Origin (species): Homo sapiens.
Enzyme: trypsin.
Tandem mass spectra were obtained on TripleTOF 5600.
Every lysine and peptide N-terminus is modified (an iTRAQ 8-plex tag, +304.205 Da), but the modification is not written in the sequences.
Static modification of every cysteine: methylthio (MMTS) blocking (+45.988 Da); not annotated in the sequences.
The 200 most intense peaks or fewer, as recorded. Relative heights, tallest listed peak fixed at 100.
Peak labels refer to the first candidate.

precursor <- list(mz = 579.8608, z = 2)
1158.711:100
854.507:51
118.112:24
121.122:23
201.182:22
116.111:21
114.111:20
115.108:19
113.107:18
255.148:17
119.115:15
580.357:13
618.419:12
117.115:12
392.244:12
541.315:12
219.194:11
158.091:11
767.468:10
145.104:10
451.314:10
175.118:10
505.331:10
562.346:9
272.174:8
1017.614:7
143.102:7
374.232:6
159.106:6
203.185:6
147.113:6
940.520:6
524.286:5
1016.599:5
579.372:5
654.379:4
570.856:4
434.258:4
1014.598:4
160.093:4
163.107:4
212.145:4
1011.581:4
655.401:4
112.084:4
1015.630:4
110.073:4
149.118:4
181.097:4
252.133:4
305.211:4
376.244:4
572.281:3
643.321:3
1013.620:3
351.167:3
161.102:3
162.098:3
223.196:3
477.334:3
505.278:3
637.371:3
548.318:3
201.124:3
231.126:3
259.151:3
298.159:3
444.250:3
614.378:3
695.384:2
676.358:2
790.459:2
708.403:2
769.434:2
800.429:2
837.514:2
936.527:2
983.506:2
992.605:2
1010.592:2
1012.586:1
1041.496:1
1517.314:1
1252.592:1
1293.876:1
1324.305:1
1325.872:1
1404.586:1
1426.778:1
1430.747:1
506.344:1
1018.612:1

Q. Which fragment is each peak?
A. 175.118 [y1 +R] | 272.174 [y2 +P] | 444.250 [y4 +TA] | 541.315 [y5 +P] | 767.468 [y7 +IL] | 392.244 [b1 +S] | 505.331 [b2 +I] | 618.419 [b3 +L] | 158.091 [y1-NH3] | 255.148 [y2-NH3] | 524.286 [y5-NH3] | 637.371 [y6-NH3] | 477.334 [a2] | 570.856 [p-H2O++] | 1158.711 [p] | 305.211 [cleaved tag] | 113.107 [reporter] | 114.111 [reporter] | 115.108 [reporter] | 116.111 [reporter] | 117.115 [reporter] | 118.112 [reporter] | 119.115 [reporter] | 121.122 [reporter]

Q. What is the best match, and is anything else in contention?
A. SILPTAPR 0.99

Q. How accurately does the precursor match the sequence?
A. The mass error is -0.4 ppm, as the calculated m/z is 579.8610.

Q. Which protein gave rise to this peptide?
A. Eukaryotic translation initiation factor 4B (EIF4B, P23588), residues 71 to 78.

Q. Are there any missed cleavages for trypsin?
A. None were missed.